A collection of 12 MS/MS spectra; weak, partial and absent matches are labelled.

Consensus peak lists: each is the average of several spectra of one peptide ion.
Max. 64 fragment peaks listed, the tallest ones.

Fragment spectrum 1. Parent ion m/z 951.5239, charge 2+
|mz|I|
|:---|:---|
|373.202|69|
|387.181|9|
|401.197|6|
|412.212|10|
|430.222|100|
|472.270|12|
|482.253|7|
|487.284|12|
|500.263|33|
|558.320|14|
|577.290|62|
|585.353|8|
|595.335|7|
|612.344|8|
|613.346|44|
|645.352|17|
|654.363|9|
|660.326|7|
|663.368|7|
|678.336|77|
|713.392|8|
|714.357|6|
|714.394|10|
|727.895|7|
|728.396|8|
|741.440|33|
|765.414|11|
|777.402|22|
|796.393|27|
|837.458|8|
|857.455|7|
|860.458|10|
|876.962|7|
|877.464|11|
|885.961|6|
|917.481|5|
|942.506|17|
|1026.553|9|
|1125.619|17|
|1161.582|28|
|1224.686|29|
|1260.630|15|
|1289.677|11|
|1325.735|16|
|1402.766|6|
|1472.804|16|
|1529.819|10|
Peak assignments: y4 373.202, y5 +G 430.222, y6 +F 577.290, y7 +T 678.336, y8 +V 777.402, y12 1161.582, y13 +K 1289.677, y14 +I 1402.766, y17²⁺ +TGI 837.458, b4 387.181, b5 +I 500.263, b6 +I 613.346, b7 +K 741.440, b10 +PGM 1026.553, b11 +V 1125.619, b12 +V 1224.686, b13 +T 1325.735, b13²⁺ 663.368, b14 +F 1472.804, b15 +G 1529.819, b15²⁺ 765.414, b17²⁺ +PS 857.455, b18²⁺ +G 885.961, y5-H2O 412.212, y7-H2O 660.326, b5-H2O 482.253, b6-H2O 595.335, b13-H2O²⁺ 654.363, b14-H2O²⁺ 727.895, b14-NH3²⁺ 728.396, b18-H2O²⁺ 876.962, a5 472.270, a6 585.353, prec-H2O²⁺ 942.506, int. ETGI 401.197, b18-H2O²⁺ M+1 877.464
Peptide candidates:
- VETGIIKPGMVVTFGPSGL (0.99)

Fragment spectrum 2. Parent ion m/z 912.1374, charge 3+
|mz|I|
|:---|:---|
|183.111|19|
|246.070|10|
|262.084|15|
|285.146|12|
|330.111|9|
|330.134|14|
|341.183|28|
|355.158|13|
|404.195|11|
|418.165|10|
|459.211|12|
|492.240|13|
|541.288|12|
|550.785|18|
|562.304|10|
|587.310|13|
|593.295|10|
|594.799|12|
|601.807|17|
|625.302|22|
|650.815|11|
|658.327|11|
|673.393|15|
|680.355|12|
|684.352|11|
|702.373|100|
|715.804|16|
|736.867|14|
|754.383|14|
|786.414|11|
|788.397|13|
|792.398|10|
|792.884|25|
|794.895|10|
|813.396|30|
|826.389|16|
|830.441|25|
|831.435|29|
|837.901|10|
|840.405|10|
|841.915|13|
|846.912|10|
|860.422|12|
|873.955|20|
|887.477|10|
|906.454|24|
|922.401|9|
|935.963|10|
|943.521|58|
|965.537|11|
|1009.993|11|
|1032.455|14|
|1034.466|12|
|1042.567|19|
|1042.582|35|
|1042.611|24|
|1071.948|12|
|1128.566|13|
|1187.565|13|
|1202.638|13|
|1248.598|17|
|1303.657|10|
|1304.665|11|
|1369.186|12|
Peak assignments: y4 492.240, y6 +PI 702.373, y7 +Q 830.441, y8 +I 943.521, y9 +V 1042.611, y10 +C(cam) 1202.638, y10²⁺ 601.807, y11 +T 1303.657, b17²⁺ 846.912, y5-H2O 587.310, y6-H2O 684.352, y7-NH3 813.396, y10-NH3²⁺ 593.295, b2-H2O 183.111, b17-H2O²⁺ 837.901, prec-NH3³⁺ 906.454, y11 M+1 1304.665
Peptide candidates:
- TVKPFVN(deam)GGASGMLATC(cam)VIQPIDMVK (0.90)

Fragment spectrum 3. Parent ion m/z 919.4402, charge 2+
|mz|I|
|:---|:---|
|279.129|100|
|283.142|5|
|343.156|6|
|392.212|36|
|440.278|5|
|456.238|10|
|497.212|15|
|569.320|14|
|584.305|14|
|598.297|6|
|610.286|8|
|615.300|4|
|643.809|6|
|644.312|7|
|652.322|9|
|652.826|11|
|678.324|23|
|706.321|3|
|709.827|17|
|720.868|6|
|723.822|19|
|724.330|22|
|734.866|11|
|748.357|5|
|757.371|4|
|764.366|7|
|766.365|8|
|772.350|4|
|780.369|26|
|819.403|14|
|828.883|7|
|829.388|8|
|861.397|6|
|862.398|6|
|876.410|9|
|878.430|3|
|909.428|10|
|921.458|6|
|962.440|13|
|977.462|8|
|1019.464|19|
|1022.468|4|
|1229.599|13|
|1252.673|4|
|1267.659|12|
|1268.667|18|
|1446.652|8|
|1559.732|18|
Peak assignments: y2 +PY 279.129, y3 +L 392.212, y7 819.403, y8 +G 876.410, y9 +T 977.462, y13²⁺ 764.366, b3 +YFW 497.212, b4 +I 610.286, b6 +HN 861.397, b7 +T 962.440, b8 +G 1019.464, b10 +PL 1229.599, b10²⁺ 615.300, b11²⁺ +G 643.809, b12 +C(cam) 1446.652, b12²⁺ 723.822, b13 +L 1559.732, b13²⁺ 780.369, b14²⁺ +P 828.883, y14-NH3²⁺ 829.388, a2 283.142, b11²⁺ M+1 644.312, b12²⁺ M+1 724.330, b6 M+1 862.398
Peptide candidates:
- YFWIHNTGPLGC(cam)LPY (0.99)

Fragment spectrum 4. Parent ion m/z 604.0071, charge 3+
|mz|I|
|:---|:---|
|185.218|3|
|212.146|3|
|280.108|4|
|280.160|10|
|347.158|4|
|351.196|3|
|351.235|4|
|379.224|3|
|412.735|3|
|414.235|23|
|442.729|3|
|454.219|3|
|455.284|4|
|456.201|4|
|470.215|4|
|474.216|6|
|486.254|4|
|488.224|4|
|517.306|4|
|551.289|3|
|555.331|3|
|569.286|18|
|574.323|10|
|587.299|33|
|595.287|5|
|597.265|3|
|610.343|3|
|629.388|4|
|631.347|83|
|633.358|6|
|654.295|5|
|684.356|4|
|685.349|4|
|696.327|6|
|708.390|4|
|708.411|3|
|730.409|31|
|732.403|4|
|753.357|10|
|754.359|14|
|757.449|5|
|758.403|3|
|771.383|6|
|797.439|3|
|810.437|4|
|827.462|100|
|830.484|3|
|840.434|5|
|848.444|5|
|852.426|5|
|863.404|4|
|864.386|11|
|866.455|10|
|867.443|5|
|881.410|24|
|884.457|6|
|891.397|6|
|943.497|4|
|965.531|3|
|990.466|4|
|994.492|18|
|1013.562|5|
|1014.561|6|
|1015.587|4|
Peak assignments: y5 517.306, y6 +G 574.323, y7 +G 631.347, y8 +V 730.409, y9 +P 827.462, y9²⁺ 414.235, y11 +SV 1013.562, b5 486.254, b6 +T 587.299, b7 +P 684.356, b8 +L 797.439, b9 +S 884.457, y9-NH3 810.437, b6-H2O 569.286, b9-H2O 866.455, b10-H2O 965.531, y11 M+1 1014.561
Peptide candidates:
- VIDTGTPLSVPVGGATLGR (0.99)

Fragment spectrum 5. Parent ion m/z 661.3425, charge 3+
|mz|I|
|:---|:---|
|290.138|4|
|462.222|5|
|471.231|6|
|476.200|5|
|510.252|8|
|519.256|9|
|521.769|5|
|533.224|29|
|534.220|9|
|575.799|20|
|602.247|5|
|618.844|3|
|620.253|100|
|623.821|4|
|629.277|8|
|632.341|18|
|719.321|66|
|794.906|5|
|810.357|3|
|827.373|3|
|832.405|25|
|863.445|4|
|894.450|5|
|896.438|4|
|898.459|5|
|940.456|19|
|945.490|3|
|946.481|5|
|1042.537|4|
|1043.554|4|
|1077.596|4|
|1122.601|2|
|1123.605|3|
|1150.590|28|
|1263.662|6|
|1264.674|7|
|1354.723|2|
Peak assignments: y2 +DR 290.138, y4 +AD 476.200, y5 +G 533.224, y6 +S 620.253, y7 +V 719.321, y8 +I 832.405, y9 +L 945.490, y10 +P 1042.537, y10²⁺ 521.769, y17²⁺ 898.459, b5 629.277, b7 +PT 827.373, b8 +L 940.456, b9²⁺ +P 519.256, b10 +L 1150.590, b10²⁺ 575.799, b11 +I 1263.662, b11²⁺ 632.341, y6-H2O 602.247, b9-H2O²⁺ 510.252, a10 1122.601, y5 M+1 534.220, y10 M+1 1043.554, a10 M+1 1123.605, b11 M+1 1264.674
Peptide candidates:
- WASFHPTLPLIVSGADDR (0.99)

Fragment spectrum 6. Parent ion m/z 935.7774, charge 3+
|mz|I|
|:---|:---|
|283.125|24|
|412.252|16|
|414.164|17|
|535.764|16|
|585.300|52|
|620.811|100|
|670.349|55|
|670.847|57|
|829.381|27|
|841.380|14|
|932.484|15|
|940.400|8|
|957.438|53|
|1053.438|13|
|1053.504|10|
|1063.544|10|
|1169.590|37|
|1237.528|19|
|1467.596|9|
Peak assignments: y2 +TY 283.125, y3 +M 414.164, y10 1237.528, y22³⁺ 841.380, b4 412.252, b9 957.438, b11 +LV 1169.590, b10-NH3 1053.504
Peptide candidates:
- VALQSDDVELVAVNDPFISTDYMTY (0.90)

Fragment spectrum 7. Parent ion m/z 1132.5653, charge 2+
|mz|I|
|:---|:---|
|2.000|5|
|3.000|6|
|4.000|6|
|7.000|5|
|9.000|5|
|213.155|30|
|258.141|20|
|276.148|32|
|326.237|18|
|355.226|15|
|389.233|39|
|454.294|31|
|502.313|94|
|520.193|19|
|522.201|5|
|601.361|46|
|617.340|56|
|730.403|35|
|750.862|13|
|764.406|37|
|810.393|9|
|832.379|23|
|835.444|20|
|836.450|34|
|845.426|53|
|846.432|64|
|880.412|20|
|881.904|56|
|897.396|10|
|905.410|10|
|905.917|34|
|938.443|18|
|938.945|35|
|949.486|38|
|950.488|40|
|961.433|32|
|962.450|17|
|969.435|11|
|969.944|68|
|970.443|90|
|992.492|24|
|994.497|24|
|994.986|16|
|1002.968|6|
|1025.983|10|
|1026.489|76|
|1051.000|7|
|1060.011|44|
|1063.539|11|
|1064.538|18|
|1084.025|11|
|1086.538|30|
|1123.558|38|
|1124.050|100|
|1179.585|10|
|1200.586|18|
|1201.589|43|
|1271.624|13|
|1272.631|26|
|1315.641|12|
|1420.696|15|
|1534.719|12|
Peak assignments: y2 +EK 276.148, y3 +L 389.233, y4 +L 502.313, y5 +D 617.340, y6 +F 764.406, y7 +A 835.444, y8 +N 949.486, y9 +H 1086.538, y10 +N(deam) 1201.589, y11 +A 1272.631, y13 +DF 1534.719, y14²⁺ +E 832.379, y15²⁺ +F 905.917, y16²⁺ +Q 969.944, y17²⁺ +I 1026.489, b2 +VL 213.155, b3 +I 326.237, b4 +Q 454.294, b5 +F 601.361, b6 +E 730.403, b7 +D 845.426, b8 +F 992.492, b9 +A 1063.539, b11 +N(deam)H 1315.641, b13²⁺ +NA 750.862, b15²⁺ +FD 881.904, b16²⁺ +L 938.443, b17²⁺ +L 994.986, y2-H2O 258.141, y15-NH3²⁺ 897.396, y16-NH3²⁺ 961.433, b18-NH3²⁺ 1051.000, prec-H2O²⁺ 1123.558, prec-NH3²⁺ 1124.050, int. LIQ 355.226, int. QFED 520.193, b16²⁺ M+1 938.945, y8 M+1 950.488, y16²⁺ M+1 970.443
Peptide candidates:
- VLIQFEDFAN(deam)HNAFDLLEK (0.98)

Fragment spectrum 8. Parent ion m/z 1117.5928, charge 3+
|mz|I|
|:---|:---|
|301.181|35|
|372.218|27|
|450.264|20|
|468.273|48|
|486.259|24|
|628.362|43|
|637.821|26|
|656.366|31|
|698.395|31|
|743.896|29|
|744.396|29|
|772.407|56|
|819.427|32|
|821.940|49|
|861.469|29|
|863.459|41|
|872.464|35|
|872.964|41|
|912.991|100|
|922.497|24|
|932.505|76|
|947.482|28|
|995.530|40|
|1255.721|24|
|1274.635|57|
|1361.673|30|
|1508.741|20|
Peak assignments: y3 +PGK 301.181, y4 +A 372.218, y5 +N 486.259, y7 +GL 656.366, y8 +Y 819.427, y9 +Q 947.482, y12 +PMV 1274.635, y12²⁺ 637.821, y13 +S 1361.673, y14 +F 1508.741, b5 468.273, b10 861.469, b11 +A 932.505, b14 +PLL 1255.721, b5-H2O 450.264
Peptide candidates:
- VPASLPPAGAAPLLC(cam)AGVTVFSPMVQYGLNAPGK (0.85)

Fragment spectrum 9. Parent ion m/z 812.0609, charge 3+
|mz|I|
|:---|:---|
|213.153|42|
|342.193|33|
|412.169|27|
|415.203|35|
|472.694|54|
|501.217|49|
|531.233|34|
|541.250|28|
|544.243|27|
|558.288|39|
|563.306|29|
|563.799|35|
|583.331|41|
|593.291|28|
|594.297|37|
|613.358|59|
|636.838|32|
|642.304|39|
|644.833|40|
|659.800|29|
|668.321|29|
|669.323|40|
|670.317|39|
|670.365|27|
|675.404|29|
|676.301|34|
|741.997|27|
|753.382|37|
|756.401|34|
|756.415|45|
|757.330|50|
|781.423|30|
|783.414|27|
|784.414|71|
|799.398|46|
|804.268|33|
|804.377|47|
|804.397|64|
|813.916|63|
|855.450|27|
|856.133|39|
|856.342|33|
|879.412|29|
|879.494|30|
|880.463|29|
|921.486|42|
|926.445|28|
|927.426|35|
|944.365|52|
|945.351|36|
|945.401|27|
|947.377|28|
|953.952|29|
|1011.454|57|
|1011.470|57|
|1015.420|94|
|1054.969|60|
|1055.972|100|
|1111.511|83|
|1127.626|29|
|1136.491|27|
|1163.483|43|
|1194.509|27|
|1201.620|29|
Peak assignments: y4 501.217, y7 +PWC(cam) 944.365, y7²⁺ 472.694, y8 +A 1015.420, y19²⁺ 1111.511, b2 +VL 213.153, b8 784.414, b7-NH3 668.321, b9-H2O 879.494, b9-NH3 880.463, b19-NH3²⁺ 1055.972, a8 756.415
Peptide candidates:
- VLNSN(deam)GVVLVEFFAPWC(cam)GHC(cam)K (0.75)
- VLN(deam)SNGVVLVEFFAPWC(cam)GHC(cam)K (0.15)
The fragments leave the site open.

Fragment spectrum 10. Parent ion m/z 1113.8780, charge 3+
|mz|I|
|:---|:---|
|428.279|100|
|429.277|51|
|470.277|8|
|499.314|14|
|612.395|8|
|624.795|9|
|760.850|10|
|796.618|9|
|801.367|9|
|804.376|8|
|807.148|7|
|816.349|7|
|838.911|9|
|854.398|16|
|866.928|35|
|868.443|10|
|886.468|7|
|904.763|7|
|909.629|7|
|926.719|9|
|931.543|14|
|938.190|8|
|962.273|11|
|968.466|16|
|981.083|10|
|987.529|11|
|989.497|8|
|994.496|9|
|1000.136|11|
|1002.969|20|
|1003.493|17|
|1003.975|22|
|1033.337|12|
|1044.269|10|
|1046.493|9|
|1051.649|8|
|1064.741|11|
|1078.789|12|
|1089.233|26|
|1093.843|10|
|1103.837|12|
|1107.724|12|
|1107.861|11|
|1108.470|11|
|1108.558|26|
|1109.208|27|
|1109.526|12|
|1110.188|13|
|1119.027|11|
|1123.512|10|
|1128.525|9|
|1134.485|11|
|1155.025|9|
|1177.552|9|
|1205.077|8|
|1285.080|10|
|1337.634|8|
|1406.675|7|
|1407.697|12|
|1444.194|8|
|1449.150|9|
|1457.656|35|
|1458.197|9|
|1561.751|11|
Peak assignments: y4 428.279, y5 +A 499.314, y6 +L 612.395, y8 +NC(cam) 886.468, y9 +T 987.529, y11²⁺ +C(cam)T 624.795, y15²⁺ 804.376, b13 1406.675, b14²⁺ +N 760.850, b16²⁺ +IV 866.928, b19²⁺ +SNA 1002.969, b20²⁺ +S 1046.493, y21-NH3²⁺ 1109.526, prec-H2O³⁺ 1107.861, y4 M+1 429.277, b13 M+1 1407.697
Peptide candidates:
- VVGVNEDKYTSDVNIVSNASC(cam)TTNC(cam)LAPLAK (0.90)

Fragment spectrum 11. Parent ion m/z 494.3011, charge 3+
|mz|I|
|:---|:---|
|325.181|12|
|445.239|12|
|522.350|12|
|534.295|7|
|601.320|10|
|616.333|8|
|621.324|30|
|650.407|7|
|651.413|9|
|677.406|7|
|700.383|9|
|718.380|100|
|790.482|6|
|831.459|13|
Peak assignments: y4 534.295, y5 +S 621.324, y6 +P 718.380, y7 +L 831.459, b5 522.350, b6 +Q 650.407, y6-H2O 700.383, int. PVQ 325.181
Peptide candidates:
- VIIPVQLPSYVPR (0.90)

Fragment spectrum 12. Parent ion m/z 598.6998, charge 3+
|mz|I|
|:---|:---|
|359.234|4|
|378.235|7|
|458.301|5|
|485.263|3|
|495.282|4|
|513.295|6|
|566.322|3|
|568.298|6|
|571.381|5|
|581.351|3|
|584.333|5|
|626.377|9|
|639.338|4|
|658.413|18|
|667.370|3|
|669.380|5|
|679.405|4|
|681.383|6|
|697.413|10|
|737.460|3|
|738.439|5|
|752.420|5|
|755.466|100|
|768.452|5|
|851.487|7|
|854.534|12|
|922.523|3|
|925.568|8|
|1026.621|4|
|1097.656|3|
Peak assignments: y3 +LAR 359.234, y4 +V 458.301, y5 +L 571.381, y6 +S 658.413, y7 +P 755.466, y7²⁺ 378.235, y8 +V 854.534, y9 +A 925.568, y10 +T 1026.621, y11 +A 1097.656, b6 513.295, b7 +L 626.377, b8 +A 697.413, b9 +A 768.452, y7-H2O 737.460, y7-NH3 738.439, b6-H2O 495.282, b8-H2O 679.405, b10-H2O 851.487, b11-H2O 922.523, int. PSLVLA 581.351
Peptide candidates:
- VAIASALAATAVPSLVLAR (0.99)

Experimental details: Biological source: Zea mays. Method used for fragmentation: CID.